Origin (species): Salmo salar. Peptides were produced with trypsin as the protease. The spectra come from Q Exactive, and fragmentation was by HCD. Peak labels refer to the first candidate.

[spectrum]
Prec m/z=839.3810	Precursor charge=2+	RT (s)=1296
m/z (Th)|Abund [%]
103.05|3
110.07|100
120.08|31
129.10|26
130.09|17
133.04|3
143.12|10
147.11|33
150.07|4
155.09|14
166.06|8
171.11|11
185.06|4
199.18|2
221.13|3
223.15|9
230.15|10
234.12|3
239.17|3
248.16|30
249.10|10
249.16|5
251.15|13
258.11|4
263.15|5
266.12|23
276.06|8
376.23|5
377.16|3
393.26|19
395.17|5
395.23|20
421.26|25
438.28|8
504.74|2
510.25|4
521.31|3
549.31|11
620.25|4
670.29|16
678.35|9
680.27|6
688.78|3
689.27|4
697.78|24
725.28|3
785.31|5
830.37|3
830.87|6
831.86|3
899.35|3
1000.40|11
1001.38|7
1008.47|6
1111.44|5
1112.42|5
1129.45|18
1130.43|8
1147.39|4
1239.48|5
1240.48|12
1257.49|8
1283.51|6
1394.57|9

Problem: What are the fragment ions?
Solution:
m/z 147.11: y1 +K
m/z 248.16: y2 +T
m/z 395.23: y3 +F
m/z 510.25: y4 +D
m/z 670.29: y5 +C(cam)
m/z 785.31: y6 +D
m/z 899.35: y7 +N
m/z 1000.40: y8 +T
m/z 1129.45: y9 +E
m/z 1257.49: y10 +Q
m/z 1394.57: y11 +H
m/z 697.78: y11^2
m/z 171.11: b2 +GL
m/z 421.26: b4 +IH
m/z 549.31: b5 +Q
m/z 678.35: b6 +E
m/z 1008.47: b9 +TND
m/z 504.74: b9^2
m/z 129.10: y1-H2O
m/z 130.09: y1-NH3
m/z 230.15: y2-H2O
m/z 1111.44: y9-H2O
m/z 1112.42: y9-NH3
m/z 1240.48: y10-NH3
m/z 620.25: y10-H2O^2
m/z 688.78: y11-H2O^2
m/z 689.27: y11-NH3^2
m/z 143.12: a2
m/z 393.26: a4
m/z 830.37: parent-H2O^2
m/z 830.87: parent-NH3^2
m/z 223.15: int IH-CO
m/z 251.15: int IH
m/z 258.11: int QE
m/z 266.12: int HQ
m/z 276.06: int DC(cam)
m/z 377.16: int HQE-H2O
m/z 395.17: int HQE
m/z 110.07: imm. H
m/z 120.08: imm. F
m/z 133.04: imm. C(cam)

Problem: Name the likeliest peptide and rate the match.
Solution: GLIHQETNDC(cam)DFTK, 99%

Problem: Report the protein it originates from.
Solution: Serotransferrin-1 (tf1, P80426), residues 466 to 479 (not unique: other genes encoding it, 3).

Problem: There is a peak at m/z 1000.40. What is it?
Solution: The peak at m/z 1000.40 belongs to y8, i.e. the last 8 residues (TNDCDFTK), charge 1+.